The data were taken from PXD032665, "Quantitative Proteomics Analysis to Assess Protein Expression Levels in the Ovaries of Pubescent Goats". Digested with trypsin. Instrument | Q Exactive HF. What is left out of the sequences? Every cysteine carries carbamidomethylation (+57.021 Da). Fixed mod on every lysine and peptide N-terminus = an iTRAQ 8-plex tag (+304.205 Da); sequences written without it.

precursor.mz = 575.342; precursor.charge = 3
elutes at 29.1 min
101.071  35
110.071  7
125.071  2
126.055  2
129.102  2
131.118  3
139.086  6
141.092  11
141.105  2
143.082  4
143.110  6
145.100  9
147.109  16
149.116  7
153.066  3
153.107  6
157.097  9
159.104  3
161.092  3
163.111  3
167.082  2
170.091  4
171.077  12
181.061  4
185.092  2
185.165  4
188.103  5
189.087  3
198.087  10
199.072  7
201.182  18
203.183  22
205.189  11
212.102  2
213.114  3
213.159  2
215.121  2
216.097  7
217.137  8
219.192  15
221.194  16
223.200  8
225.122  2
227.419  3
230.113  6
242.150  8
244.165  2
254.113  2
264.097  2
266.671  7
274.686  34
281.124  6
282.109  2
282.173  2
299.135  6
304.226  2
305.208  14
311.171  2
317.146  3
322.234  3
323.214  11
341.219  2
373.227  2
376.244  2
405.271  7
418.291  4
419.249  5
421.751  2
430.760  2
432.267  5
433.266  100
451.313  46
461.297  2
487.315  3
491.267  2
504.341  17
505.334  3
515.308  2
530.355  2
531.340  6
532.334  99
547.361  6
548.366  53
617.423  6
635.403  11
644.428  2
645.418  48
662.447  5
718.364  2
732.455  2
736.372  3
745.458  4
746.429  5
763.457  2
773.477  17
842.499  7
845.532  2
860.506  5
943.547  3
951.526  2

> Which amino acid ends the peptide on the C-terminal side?
It is lysine (K).

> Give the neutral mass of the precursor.
With 1.00728 as the proton mass, (m/z − 1.00728) × 3 = 1723.004 Da.

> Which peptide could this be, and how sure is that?
1. QVLQSTQSPK, probability 99%

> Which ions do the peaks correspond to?
451.31: y1
548.37: y2
274.69: y2 2+
635.40: y3
763.46: y4
951.53: y6
433.27: b1
532.33: b2
645.42: b3
773.48: b4
860.51: b5
530.36: y2-H2O
531.34: y2-NH3
746.43: y4-NH3
373.23: y4-H2O 2+
515.31: b2-NH3
842.50: b5-H2O
943.55: b6-H2O
405.27: a1
504.34: a2
617.42: a3
157.10: int SP-CO
161.09: int ST-CO
167.08: int SP-H2O
171.08: int ST-H2O
185.09: int SP
185.17: int VL-CO
188.10: int QS-CO
189.09: int ST
198.09: int QS-H2O
212.10: int TQ-H2O
213.16: int VL
216.10: int QS
230.11: int TQ
101.07: imm. Q
305.21: cleaved tag

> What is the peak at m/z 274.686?
m/z: 274.686 | Ion: y2 2+ | Description: the last 2 residues (PK), charge 2+

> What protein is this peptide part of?
A-kinase anchor protein 2 C-terminal domain-containing protein (A0A8C2P2F3), residues 1101 to 1110; the same sequence is also encoded elsewhere (other genes: 10).

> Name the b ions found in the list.
b1, b2, b3, b4 and b5.